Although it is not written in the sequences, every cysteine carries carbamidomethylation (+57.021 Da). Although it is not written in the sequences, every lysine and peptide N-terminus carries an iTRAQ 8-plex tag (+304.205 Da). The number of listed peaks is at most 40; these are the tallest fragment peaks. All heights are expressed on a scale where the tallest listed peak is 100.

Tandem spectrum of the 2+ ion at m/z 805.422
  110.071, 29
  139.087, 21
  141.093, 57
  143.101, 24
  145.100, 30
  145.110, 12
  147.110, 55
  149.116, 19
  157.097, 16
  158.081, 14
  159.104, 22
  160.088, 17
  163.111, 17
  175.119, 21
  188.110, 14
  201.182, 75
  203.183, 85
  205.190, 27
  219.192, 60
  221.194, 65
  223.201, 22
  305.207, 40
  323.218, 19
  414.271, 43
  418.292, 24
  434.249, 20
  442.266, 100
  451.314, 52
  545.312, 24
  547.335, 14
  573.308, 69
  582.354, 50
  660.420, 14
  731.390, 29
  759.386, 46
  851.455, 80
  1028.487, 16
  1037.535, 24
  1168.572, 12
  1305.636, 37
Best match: HMWPGDMK
Certainty: 99%
Mods: only the fixed ones
Intensity explained: 41%
Cleavages seen: 5 of 7
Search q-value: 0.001
Observed mass: 1608.829 Da
Order not fixed by the main ion series: P4-D6
Identified fragments:
y1+ 451.314
y2+ 582.354
y5+ 851.455
y6+ 1037.535
y7+ 1168.572
b1+ 442.266
b2+ 573.308
b3+ 759.386
b6+ 1028.487
a1+ 414.271
a2+ 545.312
a3+ 731.390
H immonium 110.071

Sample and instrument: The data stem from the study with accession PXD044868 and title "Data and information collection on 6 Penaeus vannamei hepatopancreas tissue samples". Sample source (organism): Penaeus vannamei. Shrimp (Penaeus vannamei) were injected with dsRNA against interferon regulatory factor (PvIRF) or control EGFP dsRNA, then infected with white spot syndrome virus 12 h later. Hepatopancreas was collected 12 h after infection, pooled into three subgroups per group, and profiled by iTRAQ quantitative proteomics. Sample details: material: hepatopancreas; treatment: white spot syndrome virus infection; time: 12 h post infection. Cleavage enzyme: trypsin. Mass spectrometer: Q Exactive HF.